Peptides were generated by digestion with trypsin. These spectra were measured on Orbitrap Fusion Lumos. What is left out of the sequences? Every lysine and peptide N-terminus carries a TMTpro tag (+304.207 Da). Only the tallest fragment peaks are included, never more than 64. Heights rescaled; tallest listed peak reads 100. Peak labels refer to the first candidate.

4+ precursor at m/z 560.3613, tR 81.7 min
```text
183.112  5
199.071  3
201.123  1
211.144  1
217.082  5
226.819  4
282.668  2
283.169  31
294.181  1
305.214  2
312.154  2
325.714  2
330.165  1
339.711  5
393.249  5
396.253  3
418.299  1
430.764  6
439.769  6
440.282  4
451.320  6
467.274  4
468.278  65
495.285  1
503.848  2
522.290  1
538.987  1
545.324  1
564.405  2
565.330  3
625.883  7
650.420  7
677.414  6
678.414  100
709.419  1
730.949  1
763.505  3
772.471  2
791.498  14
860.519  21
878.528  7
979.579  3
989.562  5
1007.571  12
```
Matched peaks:
451.320	y1
564.405	y2
418.299	b1
503.848	b4^2
625.883	b6^2
730.949	b8^2
772.471	b9-H2O^2
305.214	whole tag
Leading candidate: LGVKDEPLTLLK
ID confidence: 0.90
PTMs: only the fixed ones
Calculated mass: 2237.4180 Da
Mass error: -0.9 ppm
Share of listed intensity explained: 7%
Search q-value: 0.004
Neutral mass: 2237.416 Da
Residues the ladder does not order: G2-K4, D5-E6, P7-L8, T9-L10